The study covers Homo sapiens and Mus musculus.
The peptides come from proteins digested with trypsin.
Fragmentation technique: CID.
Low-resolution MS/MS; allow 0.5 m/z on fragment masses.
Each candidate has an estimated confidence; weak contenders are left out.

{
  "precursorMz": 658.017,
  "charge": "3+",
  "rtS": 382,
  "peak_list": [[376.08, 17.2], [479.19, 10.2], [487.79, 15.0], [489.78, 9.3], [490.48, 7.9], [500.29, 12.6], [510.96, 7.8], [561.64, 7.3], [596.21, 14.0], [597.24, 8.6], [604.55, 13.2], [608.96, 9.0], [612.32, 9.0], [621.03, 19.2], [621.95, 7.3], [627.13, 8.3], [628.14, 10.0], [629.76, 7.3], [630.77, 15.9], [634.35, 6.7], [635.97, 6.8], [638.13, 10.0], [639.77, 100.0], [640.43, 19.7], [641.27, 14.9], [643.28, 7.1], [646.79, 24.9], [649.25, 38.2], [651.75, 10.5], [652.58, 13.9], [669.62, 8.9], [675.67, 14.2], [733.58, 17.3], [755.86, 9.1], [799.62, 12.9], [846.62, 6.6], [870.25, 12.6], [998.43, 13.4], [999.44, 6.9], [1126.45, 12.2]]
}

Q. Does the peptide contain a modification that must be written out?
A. Yes, this peptide carries a TMT 6/10/11-plex tag on the N-terminus and a TMT 6/10/11-plex tag on K13.

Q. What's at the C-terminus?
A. Lysine (K).

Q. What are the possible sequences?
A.
1. (tmt)-QQQQQQQNGGQNK(tmt) | 99%

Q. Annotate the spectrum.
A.
376.08  y1
487.79  y7^2+
596.21  b3-H2O
621.03  b8^2+
640.43  b9-H2O^2+
649.25  b9^2+
870.25  b5
998.43  b6
999.44  b6 M+1
1126.45  b7

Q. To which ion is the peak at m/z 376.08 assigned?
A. m/z 376.08 is identified as y1, representing the last residue (K), charge 1+.